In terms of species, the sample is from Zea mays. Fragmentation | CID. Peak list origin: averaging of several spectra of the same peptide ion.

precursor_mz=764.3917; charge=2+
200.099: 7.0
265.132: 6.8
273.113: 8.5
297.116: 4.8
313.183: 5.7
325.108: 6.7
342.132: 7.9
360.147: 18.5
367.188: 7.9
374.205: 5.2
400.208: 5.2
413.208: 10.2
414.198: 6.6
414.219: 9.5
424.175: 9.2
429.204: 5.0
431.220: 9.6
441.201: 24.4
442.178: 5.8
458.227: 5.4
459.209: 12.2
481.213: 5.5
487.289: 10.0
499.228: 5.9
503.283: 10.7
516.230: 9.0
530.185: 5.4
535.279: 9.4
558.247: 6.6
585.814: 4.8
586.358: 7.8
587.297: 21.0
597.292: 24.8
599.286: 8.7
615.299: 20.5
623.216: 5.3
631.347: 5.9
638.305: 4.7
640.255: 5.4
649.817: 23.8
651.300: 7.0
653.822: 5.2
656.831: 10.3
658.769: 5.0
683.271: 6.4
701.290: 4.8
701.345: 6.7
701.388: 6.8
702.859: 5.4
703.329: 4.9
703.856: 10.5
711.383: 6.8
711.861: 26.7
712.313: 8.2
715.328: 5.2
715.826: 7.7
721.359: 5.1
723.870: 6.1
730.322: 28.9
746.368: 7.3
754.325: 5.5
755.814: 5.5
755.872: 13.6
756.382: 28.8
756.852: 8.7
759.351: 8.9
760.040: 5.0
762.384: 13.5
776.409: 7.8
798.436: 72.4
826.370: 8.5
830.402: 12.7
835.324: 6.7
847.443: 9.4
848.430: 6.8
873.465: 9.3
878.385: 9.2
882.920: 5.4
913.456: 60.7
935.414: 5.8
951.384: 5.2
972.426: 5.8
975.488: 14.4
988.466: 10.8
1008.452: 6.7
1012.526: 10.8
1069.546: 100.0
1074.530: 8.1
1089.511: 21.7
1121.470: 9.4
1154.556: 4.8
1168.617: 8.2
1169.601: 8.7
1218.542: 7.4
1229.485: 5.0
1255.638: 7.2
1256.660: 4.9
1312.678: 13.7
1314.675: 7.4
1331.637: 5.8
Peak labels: 200.10 -> internal AQ, 273.11 -> b(3), 313.18 -> internal LAQ, 342.13 -> b(4)-H2O, 360.15 -> b(4), 374.21 -> y(3), 431.22 -> a(5), 441.20 -> b(5)-H2O, 442.18 -> b(5)-NH3, 459.21 -> b(5), 487.29 -> y(4), 516.23 -> b(6), 535.28 -> y(10)^2, 586.36 -> y(5), 587.30 -> a(7), 597.29 -> b(7)-H2O, 615.30 -> b(7), 656.83 -> y(13)^2, 701.39 -> y(6), 711.86 -> y(14)-H2O^2, 712.31 -> b(8)-H2O, 730.32 -> b(8), 755.87 -> prec-NH3^2, 798.44 -> y(7), 913.46 -> y(8), 1012.53 -> y(9), 1069.55 -> y(10), 1154.56 -> b(12), 1168.62 -> y(11), 1169.60 -> y(11) 13C, 1255.64 -> y(12), 1256.66 -> y(12) 13C, 1312.68 -> y(13)
Top hit: SQGSVGVDPDVLAQR
Match confidence: 0.99
Modified residues: none; Chemical formula: C63H106N20O24; Backbone bonds with an ion: 11 of 14